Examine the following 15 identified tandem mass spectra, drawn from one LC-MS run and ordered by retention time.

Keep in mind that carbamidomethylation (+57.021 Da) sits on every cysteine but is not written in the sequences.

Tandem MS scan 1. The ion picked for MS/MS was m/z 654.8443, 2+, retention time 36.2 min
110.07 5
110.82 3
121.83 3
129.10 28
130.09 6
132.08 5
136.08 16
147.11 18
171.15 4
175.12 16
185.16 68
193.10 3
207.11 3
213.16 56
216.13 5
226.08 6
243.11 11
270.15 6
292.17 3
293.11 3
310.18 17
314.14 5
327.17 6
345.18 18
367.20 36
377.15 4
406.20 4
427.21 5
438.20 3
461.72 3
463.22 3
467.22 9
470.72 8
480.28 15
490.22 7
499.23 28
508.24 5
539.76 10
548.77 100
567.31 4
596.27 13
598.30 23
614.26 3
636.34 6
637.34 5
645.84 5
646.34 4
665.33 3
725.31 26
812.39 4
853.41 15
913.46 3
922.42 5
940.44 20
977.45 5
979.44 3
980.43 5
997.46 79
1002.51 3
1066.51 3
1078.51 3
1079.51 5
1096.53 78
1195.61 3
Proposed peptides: {"LVVGSKEEYER": "99%"}
Backbone bonds with an ion: 9 of 10; Protein match: DNA-directed RNA polymerase subunit beta' (rpoC, D8E067); Location: 1415-1425; Organism: Segatella baroniae; Precursor neutral mass: 1307.674 Da; Residues whose order the peaks leave open: Y9-E10
Annotation:
Y immonium 136.08
y1 175.12
a2 185.16
b2 213.16
internal SK 216.13
internal EY 293.11
internal SKE-H2O 327.17
internal SKE 345.18
y6^2+ 427.21
y7-H2O^2+ 461.72
y3 467.22
y7^2+ 470.72
y8-H2O^2+ 490.22
y8^2+ 499.23
y9-H2O^2+ 539.76
y9^2+ 548.77
y4 596.27
y10^2+ 598.30
p-H2O^2+ 645.84
p-NH3^2+ 646.34
y5 725.31
y6 853.41
y7-H2O 922.42
y7 940.44
y8-H2O 979.44
y8-NH3 980.43
y8 997.46
y9-H2O 1078.51
y9-NH3 1079.51
y9 1096.53

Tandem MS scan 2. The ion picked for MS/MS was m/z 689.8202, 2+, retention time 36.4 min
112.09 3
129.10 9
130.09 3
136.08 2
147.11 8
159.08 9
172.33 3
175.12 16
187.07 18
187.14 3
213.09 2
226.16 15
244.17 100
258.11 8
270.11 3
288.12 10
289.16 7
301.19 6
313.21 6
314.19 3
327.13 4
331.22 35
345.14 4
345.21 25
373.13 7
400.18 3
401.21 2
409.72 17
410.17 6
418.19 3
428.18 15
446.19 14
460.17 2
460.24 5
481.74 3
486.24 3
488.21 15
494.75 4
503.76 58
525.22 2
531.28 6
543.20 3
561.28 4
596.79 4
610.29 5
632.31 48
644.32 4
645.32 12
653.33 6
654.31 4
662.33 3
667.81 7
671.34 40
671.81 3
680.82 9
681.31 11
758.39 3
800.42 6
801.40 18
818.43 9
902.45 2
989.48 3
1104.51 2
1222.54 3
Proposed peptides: {"DAADSTPAFGDRR": "99%"}
Backbone bonds with an ion: 8 of 12; Protein match: Delta-aminolevulinic acid dehydratase (hemB, D8DTV1); Location: 205-217; Organism: Segatella baroniae; Precursor neutral mass: 1377.626 Da; Residues whose order the peaks leave open: P7-D11
Annotation:
R-NH3 immonium 112.09
a2 159.08
y1 175.12
b2 187.07
b3 258.11
y2-H2O 313.21
y2-NH3 314.19
y2 331.22
a4 345.14
b4 373.13
y7-NH3^2+ 401.21
y7^2+ 409.72
b5 460.17
y8^2+ 460.24
y4-NH3 486.24
internal PAFGD 488.21
y9-H2O^2+ 494.75
y9^2+ 503.76
b6-H2O 543.20
y11^2+ 596.79
y12^2+ 632.31
internal PAFGDR 644.32
p-H2O^2+ 680.82
p-NH3^2+ 681.31
y7-H2O 800.42
y7-NH3 801.40
y7 818.43
y8-NH3 902.45
y9-NH3 989.48
y10-NH3 1104.51

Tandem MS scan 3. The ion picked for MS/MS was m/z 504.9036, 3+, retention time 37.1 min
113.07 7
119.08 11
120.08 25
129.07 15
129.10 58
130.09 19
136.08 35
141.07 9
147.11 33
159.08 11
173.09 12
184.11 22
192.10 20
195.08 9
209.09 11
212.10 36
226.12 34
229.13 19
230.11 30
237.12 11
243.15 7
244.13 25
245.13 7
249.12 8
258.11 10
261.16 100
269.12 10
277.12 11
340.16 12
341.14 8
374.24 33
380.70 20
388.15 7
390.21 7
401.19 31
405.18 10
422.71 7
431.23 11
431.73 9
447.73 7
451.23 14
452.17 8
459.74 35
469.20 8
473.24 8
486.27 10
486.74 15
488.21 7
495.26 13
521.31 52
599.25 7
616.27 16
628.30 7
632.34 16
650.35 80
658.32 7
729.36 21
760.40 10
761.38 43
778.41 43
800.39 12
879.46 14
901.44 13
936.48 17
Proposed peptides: {"YTAEFTATTNHEK": "90%"}
Backbone bonds with an ion: 5 of 12; Protein match: non-reducing end alpha-L-arabinofuranosidase (PBR_0794, D8E0G9); Location: 172-184; Organism: Segatella baroniae; Precursor neutral mass: 1511.689 Da; Residues whose order the peaks leave open: Y1-F5, T9-E12
Annotation:
F immonium 120.08
y1-H2O 129.10
y1-NH3 130.09
Y immonium 136.08
y1 147.11
a2 237.12
y8^2+ 451.23
y5 628.30
y6 729.36
y7 800.39
y8 901.44
Likely interfering peptide: AGTQEFINK (2+, m/z 504.26): b2 129.07, b3 230.11, y2 261.16, y3 374.24, y4 521.31, y5 650.35, y6 778.41, y7 879.46, y8 936.48

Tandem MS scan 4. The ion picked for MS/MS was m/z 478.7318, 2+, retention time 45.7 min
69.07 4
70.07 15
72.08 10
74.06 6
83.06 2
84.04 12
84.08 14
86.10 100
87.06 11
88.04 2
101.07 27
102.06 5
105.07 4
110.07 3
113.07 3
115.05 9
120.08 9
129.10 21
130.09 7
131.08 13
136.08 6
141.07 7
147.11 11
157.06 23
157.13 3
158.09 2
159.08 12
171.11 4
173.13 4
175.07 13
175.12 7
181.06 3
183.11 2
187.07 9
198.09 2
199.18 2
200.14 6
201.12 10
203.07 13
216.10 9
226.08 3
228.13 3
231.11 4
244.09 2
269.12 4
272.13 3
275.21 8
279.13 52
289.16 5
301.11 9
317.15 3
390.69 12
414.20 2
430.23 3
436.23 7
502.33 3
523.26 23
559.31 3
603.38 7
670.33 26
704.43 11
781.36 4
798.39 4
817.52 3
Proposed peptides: {"ASQFSFNR": "99%"}
Backbone bonds with an ion: 6 of 7; Protein match: Carbamoyl-phosphate synthase, large subunit (carB, D8DWH5); Location: 893-900; Organism: Segatella baroniae; Precursor neutral mass: 955.449 Da; Residues whose order the peaks leave open: A1-S2
Annotation:
Q-NH3 immonium 84.04
N immonium 87.06
Q immonium 101.07
F immonium 120.08
a2 131.08
b2-H2O 141.07
y1-NH3 158.09
b2 159.08
y1 175.12
b3-H2O 269.12
y2-NH3 272.13
y2 289.16
y6-H2O^2+ 390.69
y3 436.23
y4 523.26
y5 670.33
y6-NH3 781.36
y6 798.39
Likely interfering peptide: SDIGENLTTNIKK (3+, m/z 478.26): y1 147.11, b2 203.07, y2 275.21, y4 502.33, y5 603.38, y6 704.43, y7 817.52

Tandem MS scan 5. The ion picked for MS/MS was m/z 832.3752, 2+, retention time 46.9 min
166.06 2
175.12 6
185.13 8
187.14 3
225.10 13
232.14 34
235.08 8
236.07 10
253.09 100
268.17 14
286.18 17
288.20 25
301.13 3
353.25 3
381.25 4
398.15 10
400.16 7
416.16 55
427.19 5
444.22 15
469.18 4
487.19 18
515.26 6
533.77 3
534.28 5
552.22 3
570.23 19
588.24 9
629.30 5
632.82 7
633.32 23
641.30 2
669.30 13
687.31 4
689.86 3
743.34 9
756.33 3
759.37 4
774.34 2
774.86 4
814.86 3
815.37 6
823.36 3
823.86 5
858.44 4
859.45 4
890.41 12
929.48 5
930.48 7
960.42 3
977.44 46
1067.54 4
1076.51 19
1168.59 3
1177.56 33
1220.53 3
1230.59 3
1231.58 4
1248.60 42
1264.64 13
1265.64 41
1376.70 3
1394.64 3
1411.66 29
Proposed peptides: {"DHYATVSFNNAPDGR": "99%"}
Backbone bonds with an ion: 13 of 14; Protein match: Fructan beta-(2,6)-fructosidase (sacC, D8DUL1); Location: 388-402; Organism: Segatella baroniae; Precursor neutral mass: 1662.736 Da; Residues whose order the peaks leave open: P12-D13
Annotation:
y1 175.12
a2 225.10
y2 232.14
b2-H2O 235.08
b2 253.09
internal HY 301.13
b3-H2O 398.15
b3 416.16
y4-NH3 427.19
y4 444.22
b4-H2O 469.18
b4 487.19
y5 515.26
b5-H2O 570.23
b5 588.24
y6 629.30
b6-H2O 669.30
b6 687.31
y7 743.34
b7-H2O 756.33
b7 774.34
y14^2+ 774.86
p-NH3^2+ 823.86
y8 890.41
y9-NH3 960.42
y9 977.44
y10 1076.51
y11 1177.56
b11 1220.53
y12-H2O 1230.59
y12-NH3 1231.58
y12 1248.60
y13-NH3 1394.64
y13 1411.66
Likely interfering peptide: IATIPTHAVNQNDIR (2+, m/z 831.95): b2 185.13, b3 286.18, y2 288.20, y6 759.37, y7 858.44, y8 929.48, y11 1264.64

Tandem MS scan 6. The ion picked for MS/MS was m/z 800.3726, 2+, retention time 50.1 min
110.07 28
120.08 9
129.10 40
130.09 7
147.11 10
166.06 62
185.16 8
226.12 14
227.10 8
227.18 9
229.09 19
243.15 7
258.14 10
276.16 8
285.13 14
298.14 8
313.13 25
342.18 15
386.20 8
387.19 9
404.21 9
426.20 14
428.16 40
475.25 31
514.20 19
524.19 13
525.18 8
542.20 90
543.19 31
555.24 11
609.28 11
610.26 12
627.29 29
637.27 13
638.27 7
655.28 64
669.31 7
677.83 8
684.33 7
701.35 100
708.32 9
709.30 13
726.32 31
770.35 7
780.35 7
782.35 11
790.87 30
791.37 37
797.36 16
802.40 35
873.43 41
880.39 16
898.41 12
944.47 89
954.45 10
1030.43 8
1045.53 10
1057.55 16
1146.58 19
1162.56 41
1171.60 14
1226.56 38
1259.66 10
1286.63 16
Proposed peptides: {"MNKPVEMTAEM(ox)FR": "90%"}
Backbone bonds with an ion: 5 of 12; Protein match: Thioredoxin (trxA, D8DTT2); Location: 51-63; Organism: Segatella baroniae; Precursor neutral mass: 1598.731 Da; Residues whose order the peaks leave open: M1-N2, P4-V5, E6-M7, A9-R13
Annotation:
F immonium 120.08
y5 669.31
y11^2+ 677.83
y6 770.35
p-H2O^2+ 791.37
y8 1030.43
y10-CH4SO 1162.56
y10 1226.56
Likely interfering peptide: NNLLTAQQNELQSK (2+, m/z 800.92): y1 147.11, b2 229.09, b3 342.18, y9 1045.53, y10 1146.58, y11 1259.66

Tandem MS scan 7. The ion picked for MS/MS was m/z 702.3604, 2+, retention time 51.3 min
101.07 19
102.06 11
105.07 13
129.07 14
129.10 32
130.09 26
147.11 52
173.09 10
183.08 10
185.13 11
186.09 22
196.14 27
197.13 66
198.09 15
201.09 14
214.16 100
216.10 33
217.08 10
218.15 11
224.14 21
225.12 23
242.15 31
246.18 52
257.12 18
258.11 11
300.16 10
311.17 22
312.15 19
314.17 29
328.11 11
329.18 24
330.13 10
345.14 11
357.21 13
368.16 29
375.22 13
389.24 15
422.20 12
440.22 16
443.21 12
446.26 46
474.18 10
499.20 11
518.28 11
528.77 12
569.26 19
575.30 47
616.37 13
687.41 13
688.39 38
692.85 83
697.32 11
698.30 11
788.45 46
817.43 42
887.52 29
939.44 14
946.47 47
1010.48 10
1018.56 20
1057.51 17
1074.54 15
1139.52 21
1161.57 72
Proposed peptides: {"EAGQMVTAGEVIAK": "99%"}
Backbone bonds with an ion: 9 of 13; Protein match: Membrane fusion efflux protein (PBR_0525, D8DTD1); Location: 77-90; Organism: Segatella baroniae; Precursor neutral mass: 1402.706 Da; Residues whose order the peaks leave open: E1-A2, G9-I12
Annotation:
Q immonium 101.07
a1 102.06
y1-H2O 129.10
y1-NH3 130.09
y1 147.11
a2 173.09
b2-H2O 183.08
b2 201.09
y2 218.15
b3 258.11
b4-H2O 368.16
b5-H2O 499.20
y6 616.37
y7 687.41
y8 788.45
y9 887.52
y10 1018.56
Likely interfering peptide: QLSQEEIEAEVK (2+, m/z 701.86): b2 242.15, y2 246.18, b3 329.18, y3 375.22, y4 446.26, y5 575.30, y6 688.39, y7 817.43, y8 946.47, y10 1161.57

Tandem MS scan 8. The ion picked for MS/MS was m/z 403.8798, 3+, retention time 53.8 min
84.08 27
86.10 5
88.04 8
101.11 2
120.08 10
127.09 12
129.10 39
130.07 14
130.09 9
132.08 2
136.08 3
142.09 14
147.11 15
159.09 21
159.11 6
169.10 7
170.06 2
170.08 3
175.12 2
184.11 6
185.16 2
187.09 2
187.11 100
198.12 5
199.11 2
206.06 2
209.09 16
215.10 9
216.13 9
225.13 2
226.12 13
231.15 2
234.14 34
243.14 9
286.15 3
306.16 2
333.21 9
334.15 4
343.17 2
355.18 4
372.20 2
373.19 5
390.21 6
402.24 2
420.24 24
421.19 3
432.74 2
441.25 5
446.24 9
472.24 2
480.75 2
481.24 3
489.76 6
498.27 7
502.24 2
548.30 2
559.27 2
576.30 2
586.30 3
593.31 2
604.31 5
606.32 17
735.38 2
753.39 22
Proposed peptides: {"DVNKFWSVSK": "99%"}
Backbone bonds with an ion: 8 of 9; Protein match: Putative lipoprotein (PBR_1499, D8DTR5); Location: 275-284; Organism: Segatella baroniae; Precursor neutral mass: 1208.618 Da; Residues whose order the peaks leave open: D1-V2
Annotation:
K-NH3 immonium 84.08
a1 88.04
K immonium 101.11
F immonium 120.08
y1-H2O 129.10
y1-NH3 130.09
y1 147.11
W immonium 159.09
a2 187.11
b2 215.10
y2-H2O 216.13
y2 234.14
internal NK 243.14
internal FW-CO 306.16
y3 333.21
internal FW 334.15
internal WSV-H2O 355.18
internal WSV 373.19
internal NKF 390.21
y4-H2O 402.24
y4 420.24
internal FWS 421.19
y7-NH3^2+ 432.74
y7^2+ 441.25
y8-NH3^2+ 489.76
y8^2+ 498.27
b5-H2O 586.30
b5 604.31
y5 606.32
y6-H2O 735.38
y6 753.39

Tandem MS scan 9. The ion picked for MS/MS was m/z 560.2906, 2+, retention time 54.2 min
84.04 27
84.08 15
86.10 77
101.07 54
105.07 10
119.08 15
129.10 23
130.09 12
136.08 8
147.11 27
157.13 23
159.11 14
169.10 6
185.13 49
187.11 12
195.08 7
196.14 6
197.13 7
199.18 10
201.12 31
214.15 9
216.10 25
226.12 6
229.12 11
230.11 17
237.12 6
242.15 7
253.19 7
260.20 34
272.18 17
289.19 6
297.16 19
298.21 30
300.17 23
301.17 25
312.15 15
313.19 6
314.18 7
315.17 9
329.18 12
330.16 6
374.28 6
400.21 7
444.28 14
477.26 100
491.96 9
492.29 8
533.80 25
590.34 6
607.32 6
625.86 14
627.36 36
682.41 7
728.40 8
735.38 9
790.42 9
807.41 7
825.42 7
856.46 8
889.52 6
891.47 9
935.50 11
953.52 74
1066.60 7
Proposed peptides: {"DLTYPNIGAR": "90%"}
Backbone bonds with an ion: 3 of 9; Protein match: Saccharopine dehydrogenase (PBR_0698, D8DYF8); Location: 216-225; Organism: Segatella baroniae; Precursor neutral mass: 1118.567 Da; Residues whose order the peaks leave open: D1-L2, P5-R10
Annotation:
L/I immonium 86.10
Y immonium 136.08
a2 201.12
b2 229.12
b3-H2O 312.15
y6^2+ 314.18
b3 330.16
y6 627.36
y7 790.42
y8 891.47
Likely interfering peptide: VSQLALLPQGRPEAAK (3+, m/z 559.99): y1 147.11, b2 187.11, y3 289.19, b3 315.17, y7 728.40, y8 856.46, y9 953.52, y10 1066.60

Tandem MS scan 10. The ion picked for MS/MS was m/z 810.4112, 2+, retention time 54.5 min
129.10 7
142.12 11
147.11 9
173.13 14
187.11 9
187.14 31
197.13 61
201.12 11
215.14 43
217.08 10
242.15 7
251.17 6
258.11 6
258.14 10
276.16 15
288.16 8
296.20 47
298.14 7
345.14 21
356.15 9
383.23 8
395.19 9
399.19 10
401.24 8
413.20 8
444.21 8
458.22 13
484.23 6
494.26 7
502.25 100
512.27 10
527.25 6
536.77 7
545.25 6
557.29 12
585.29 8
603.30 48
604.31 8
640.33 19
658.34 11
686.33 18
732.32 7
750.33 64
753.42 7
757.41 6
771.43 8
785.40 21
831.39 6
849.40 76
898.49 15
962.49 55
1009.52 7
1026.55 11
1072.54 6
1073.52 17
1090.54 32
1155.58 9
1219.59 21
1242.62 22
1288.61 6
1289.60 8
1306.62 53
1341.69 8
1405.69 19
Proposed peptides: {"ITVSEQLVM(ox)TPEEK": "99%"}
Backbone bonds with an ion: 11 of 13; Protein match: Beta-galactosidase (PBR_1723, D8DW02); Location: 888-901; Organism: Segatella baroniae; Precursor neutral mass: 1618.808 Da; Residues whose order the peaks leave open: I1-T2, P11-E12
Annotation:
y1-H2O 129.10
y1 147.11
internal TV-CO 173.13
internal VS 187.11
a2 187.14
b2-H2O 197.13
internal TV 201.12
b2 215.14
internal SE 217.08
internal QL 242.15
internal EQ 258.11
y2-H2O 258.14
y2 276.16
b3-H2O 296.20
internal SEQ 345.14
internal PEE 356.15
b4-H2O 383.23
b4 401.24
internal VSEQ 444.21
internal SEQL 458.22
y4-H2O 484.23
y4 502.25
b5-H2O 512.27
y9-H2O^2+ 536.77
y5-H2O 585.29
y5 603.30
b6-H2O 640.33
b6 658.34
y6-CH4SO 686.33
y6-H2O 732.32
y6 750.33
b7-H2O 753.42
b7 771.43
y7-CH4SO 785.40
y7-H2O 831.39
y7 849.40
y8-CH4SO 898.49
y8 962.49
y9-CH4SO 1026.55
y9-H2O 1072.54
y9-NH3 1073.52
y9 1090.54
y10-CH4SO 1155.58
y10 1219.59
y11-CH4SO 1242.62
y11-H2O 1288.61
y11-NH3 1289.60
y11 1306.62
y12-CH4SO 1341.69
y12 1405.69

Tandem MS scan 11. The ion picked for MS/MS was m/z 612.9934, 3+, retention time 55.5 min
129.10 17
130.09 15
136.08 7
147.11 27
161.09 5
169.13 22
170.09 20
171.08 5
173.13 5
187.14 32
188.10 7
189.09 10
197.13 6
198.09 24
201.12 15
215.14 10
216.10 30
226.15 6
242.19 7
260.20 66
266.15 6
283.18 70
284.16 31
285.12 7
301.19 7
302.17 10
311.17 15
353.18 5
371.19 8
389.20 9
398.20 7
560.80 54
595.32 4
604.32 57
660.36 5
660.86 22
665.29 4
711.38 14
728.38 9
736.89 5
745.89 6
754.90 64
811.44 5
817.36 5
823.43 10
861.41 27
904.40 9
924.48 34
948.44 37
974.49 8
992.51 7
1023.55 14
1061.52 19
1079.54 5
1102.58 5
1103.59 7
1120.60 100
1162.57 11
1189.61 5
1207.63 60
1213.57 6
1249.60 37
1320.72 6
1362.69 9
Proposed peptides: {"GGTISTISPVTYREDIK": "99%"}
Backbone bonds with an ion: 12 of 16; Protein match: Putative polygalacturonase (PBR_0366, D8DY17); Location: 110-126; Organism: Segatella baroniae; Precursor neutral mass: 1835.958 Da; Residues whose order the peaks leave open: G1-T3, R13-D15
Annotation:
y1-H2O 129.10
y1-NH3 130.09
Y immonium 136.08
y1 147.11
internal ST-CO 161.09
internal PV-CO 169.13
internal ST-H2O 171.08
internal IS-CO 173.13
internal TI-CO 187.14
a3 188.10
internal ST 189.09
internal PV 197.13
b3-H2O 198.09
internal IS 201.12
internal TI 215.14
b3 216.10
y2-H2O 242.19
y2 260.20
internal TIS 302.17
b4-H2O 311.17
internal STIS 389.20
b5-H2O 398.20
y9^2+ 560.80
y10-H2O^2+ 595.32
y10^2+ 604.32
y5 660.36
y11^2+ 660.86
y12^2+ 711.38
y13-H2O^2+ 745.89
y13^2+ 754.90
y14^2+ 811.44
y6 823.43
y7 924.48
y8 1023.55
y9-H2O 1102.58
y9 1120.60
y10-H2O 1189.61
y10 1207.63
y11 1320.72

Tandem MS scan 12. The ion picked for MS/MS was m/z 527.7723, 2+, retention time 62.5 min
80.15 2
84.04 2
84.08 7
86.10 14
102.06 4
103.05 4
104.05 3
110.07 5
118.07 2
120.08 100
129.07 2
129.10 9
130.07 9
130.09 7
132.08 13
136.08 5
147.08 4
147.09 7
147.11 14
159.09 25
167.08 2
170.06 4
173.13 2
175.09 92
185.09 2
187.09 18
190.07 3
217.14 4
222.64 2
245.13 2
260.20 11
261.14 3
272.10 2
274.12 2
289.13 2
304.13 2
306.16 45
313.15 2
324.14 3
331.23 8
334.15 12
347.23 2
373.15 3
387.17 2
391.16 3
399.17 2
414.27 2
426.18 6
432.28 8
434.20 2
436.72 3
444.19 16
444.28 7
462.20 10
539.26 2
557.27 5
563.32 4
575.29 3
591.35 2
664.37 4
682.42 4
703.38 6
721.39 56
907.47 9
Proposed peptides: {"FWGTMTAIK": "99%"}
Backbone bonds with an ion: 8 of 8; Protein match: Putative lipoprotein (PBR_1844, D8DUU1); Location: 145-153; Organism: Segatella baroniae; Precursor neutral mass: 1053.530 Da; Residues whose order the peaks leave open: none
Annotation:
K-NH3 immonium 84.08
L/I immonium 86.10
M immonium 104.05
F immonium 120.08
y1-H2O 129.10
y1-NH3 130.09
y1 147.11
W immonium 159.09
y2 260.20
internal MTA 304.13
a2 306.16
y3 331.23
b2 334.15
internal GTMT 391.16
y4-H2O 414.27
y4 432.28
y5 563.32
y6 664.37
y7-H2O 703.38
y7 721.39
y8 907.47

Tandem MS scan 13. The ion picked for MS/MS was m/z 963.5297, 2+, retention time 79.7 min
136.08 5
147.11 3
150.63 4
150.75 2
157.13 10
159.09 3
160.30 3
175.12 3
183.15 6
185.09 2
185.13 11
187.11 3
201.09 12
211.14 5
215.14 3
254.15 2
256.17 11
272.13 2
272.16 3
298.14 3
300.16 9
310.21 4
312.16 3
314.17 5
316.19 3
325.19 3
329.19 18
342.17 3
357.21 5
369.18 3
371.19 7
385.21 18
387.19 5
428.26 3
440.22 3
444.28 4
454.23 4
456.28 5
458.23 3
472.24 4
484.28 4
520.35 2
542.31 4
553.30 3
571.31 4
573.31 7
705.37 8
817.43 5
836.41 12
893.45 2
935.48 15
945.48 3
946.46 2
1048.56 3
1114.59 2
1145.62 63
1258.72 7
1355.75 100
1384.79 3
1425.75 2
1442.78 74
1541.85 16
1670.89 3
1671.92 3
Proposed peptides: {"AIAEVSPLPIVMYNVPGR": "99%"}
Backbone bonds with an ion: 14 of 17; Protein match: 4-hydroxy-tetrahydrodipicolinate synthase (dapA, D8DWI3); Location: 125-142; Organism: Segatella baroniae; Precursor neutral mass: 1925.045 Da; Residues whose order the peaks leave open: A1-I2, P7-L8, P16-G17
Annotation:
Y immonium 136.08
a2 157.13
y1 175.12
internal PL-CO 183.15
internal SP 185.09
b2 185.13
internal VS 187.11
internal AE 201.09
internal PL 211.14
internal VPG 254.15
b3 256.17
internal AEV 300.16
internal PIV 310.21
y3-NH3 312.16
internal IAE 314.17
y3 329.19
a4 357.21
b4 385.21
internal AEVS 387.19
y4 428.26
a5 456.28
b5 484.28
internal PLPIV 520.35
y5 542.31
b6-H2O 553.30
b6 571.31
y10^2+ 573.31
y6 705.37
y7 836.41
y8 935.48
y9 1048.56
y10 1145.62
y12 1355.75
y13-NH3 1425.75
y13 1442.78
y14 1541.85
y15 1670.89

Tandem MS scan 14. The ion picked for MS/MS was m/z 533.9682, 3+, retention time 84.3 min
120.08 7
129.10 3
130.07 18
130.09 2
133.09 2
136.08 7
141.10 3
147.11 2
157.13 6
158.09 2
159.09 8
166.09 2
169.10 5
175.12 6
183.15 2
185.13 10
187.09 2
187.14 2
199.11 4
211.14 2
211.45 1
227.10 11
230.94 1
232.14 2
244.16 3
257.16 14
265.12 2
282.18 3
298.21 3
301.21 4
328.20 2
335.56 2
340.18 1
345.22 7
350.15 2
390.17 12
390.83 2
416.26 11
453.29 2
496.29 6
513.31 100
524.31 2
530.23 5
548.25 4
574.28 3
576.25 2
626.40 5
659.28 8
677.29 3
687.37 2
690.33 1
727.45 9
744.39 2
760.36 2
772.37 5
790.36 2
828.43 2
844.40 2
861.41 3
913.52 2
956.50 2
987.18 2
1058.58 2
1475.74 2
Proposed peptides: {"LALPEYWTIPALGR": "99%"}
Backbone bonds with an ion: 11 of 13; Protein match: Putative lipoprotein (PBR_1856, D8DUV3); Location: 160-173; Organism: Segatella baroniae; Precursor neutral mass: 1598.883 Da; Residues whose order the peaks leave open: L1-A2, P4-E5
Annotation:
Y immonium 136.08
internal PA-CO 141.10
a2 157.13
y1-NH3 158.09
W immonium 159.09
internal PA 169.10
y1 175.12
internal LP-CO 183.15
b2 185.13
internal PE-CO 199.11
internal LP 211.14
internal PE 227.10
y2 232.14
y5^2+ 257.16
internal ALP 282.18
b3 298.21
y3-NH3 328.20
y3 345.22
internal YW 350.15
internal PEY 390.17
y4 416.26
y5-NH3 496.29
y5 513.31
b5 524.31
internal PEYW 576.25
y6 626.40
internal PEYWT 677.29
b6 687.37
y7 727.45
y8 913.52
b8-H2O 956.50
y9-H2O 1058.58

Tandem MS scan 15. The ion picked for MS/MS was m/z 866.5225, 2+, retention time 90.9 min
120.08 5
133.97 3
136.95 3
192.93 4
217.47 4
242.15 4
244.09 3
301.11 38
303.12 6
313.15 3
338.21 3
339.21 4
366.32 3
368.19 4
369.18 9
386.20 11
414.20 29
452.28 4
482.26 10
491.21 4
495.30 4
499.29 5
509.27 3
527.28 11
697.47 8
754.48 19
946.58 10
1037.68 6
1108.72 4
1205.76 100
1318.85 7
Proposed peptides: {"GDQLLPAGLLGPLNILK": "90%"}
Backbone bonds with an ion: 7 of 16; Protein match: Glycosyl hydrolase, family 2 (PBR_1220, D8DV20); Location: 1030-1046; Organism: Segatella baroniae; Precursor neutral mass: 1731.030 Da; Residues whose order the peaks leave open: G1-Q3, G8-L10, P12-K17
Annotation:
internal QL 242.15
internal DQ 244.09
b3 301.11
a4 386.20
b4 414.20
internal QLLP 452.28
a5 499.29
b5-H2O 509.27
b5 527.28
y6 697.47
y7 754.48
y10 1037.68
y11 1108.72
y12 1205.76
y13 1318.85

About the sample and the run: Material from Segatella baroniae B14 was analysed. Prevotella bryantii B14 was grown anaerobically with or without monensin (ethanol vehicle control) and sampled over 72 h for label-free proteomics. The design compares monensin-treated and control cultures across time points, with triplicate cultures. Sample conditions: strain: B14; material: cells; medium: M2-B. For digestion, trypsin was used. Instrument and fragmentation method: Q Exactive HF, HCD.